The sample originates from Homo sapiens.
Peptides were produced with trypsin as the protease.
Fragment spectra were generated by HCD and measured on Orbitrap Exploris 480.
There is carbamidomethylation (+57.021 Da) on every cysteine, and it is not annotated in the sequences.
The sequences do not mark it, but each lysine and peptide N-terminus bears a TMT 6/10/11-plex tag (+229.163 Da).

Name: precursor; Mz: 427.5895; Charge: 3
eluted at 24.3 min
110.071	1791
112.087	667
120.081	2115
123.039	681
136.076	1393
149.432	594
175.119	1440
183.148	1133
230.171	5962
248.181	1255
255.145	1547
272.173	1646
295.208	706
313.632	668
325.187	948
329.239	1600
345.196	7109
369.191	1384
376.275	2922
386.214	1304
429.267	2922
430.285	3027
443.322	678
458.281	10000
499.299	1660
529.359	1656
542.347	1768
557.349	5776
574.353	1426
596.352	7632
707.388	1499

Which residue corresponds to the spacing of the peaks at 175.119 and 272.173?
The match is proline (P): gap 97.054, residue mass 97.053.

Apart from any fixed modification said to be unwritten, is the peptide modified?
Modifications to report: none.

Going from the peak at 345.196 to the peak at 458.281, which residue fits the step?
Taking the difference yields 113.085, in agreement with leucine or isoleucine (L/I), residue mass 113.084.

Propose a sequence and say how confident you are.
DLVQPINPR - 99%

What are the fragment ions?
112.087 immonium R-NH3, 175.119 y1, 230.171 whole tag, 255.145 y2-NH3, 272.173 y2, 325.187 internal-VQP, 345.196 b1, 369.191 y3-NH3, 386.214 y3, 430.285 a2, 458.281 b2, 499.299 y4, 529.359 a3, 557.349 b3, 596.352 y5, 707.388 y6-NH3